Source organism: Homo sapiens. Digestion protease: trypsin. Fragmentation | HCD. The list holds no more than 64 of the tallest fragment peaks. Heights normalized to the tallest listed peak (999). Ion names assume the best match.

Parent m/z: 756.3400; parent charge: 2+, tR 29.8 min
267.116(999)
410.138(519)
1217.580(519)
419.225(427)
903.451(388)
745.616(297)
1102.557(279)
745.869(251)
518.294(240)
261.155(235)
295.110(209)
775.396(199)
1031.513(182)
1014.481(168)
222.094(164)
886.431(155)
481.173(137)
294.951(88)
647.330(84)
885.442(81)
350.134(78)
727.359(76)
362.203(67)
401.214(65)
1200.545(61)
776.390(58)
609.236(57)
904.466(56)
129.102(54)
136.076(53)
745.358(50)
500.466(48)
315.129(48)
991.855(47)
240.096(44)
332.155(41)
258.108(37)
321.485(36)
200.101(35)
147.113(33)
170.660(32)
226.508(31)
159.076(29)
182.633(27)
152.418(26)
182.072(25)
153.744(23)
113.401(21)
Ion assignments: {"147.113": "y1+ +K", "261.155": "y2+ +N", "362.203": "y3+ +T", "419.225": "y4+ +G", "518.294": "y5+ +V", "647.330": "y6+ +Q(deam)", "775.396": "y7+ +Q", "903.451": "y8+ +Q", "1031.513": "y9+ +Q", "1102.557": "y10+ +A", "1217.580": "y11+ +D", "295.110": "b2+ +MY", "410.138": "b3+ +D", "481.173": "b4+ +A", "609.236": "b5+ +Q", "129.102": "y1-H2O+", "401.214": "y4-H2O+", "885.442": "y8-H2O+", "886.431": "y8-NH3+", "1014.481": "y9-NH3+", "1200.545": "y11-NH3+", "267.116": "a2+", "159.076": "internal GT", "200.101": "internal AQ", "258.108": "internal QQ(deam)", "315.129": "internal DAQ", "350.134": "internal YDA", "136.076": "imm Y"}
Proposed sequence: MYDAQQQQ(deam)VGTNK
Conf.: 85%
Also possible: MYDAQQQ(deam)QVGTNK (5%)
Modifications: deamidation on Q8; Share of listed intensity explained: 79%; Bond coverage: 11 of 12; From protein: Prolow-density lipoprotein receptor-related protein 1 (LRP1, Q07954); Protein's organism: Homo sapiens; Residues the ladder does not order: M1-Y2